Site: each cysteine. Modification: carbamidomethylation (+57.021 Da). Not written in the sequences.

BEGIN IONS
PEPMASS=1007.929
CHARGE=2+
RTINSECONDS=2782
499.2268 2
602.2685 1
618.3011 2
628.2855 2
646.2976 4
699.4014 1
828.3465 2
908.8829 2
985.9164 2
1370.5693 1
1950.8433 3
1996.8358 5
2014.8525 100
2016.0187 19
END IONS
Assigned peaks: 499.23 [b4], 618.30 [a5], 628.29 [b5-H2O], 646.30 [b5], 908.88 [y14^2], 2014.85 [prec]
Top candidate: TPYHFPTM(ox)EFTENNDR
ID confidence: 60%
Next best: something unlisted (confidence 40%)

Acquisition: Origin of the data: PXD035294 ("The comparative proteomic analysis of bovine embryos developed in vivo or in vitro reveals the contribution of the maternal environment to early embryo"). The origin of the sample is Bos taurus. Sample conditions: material: pool of 4 embryos; time: 4-6 cell stage. The peptides result from digestion with trypsin. The experiment used timsTOF as its mass spectrometer.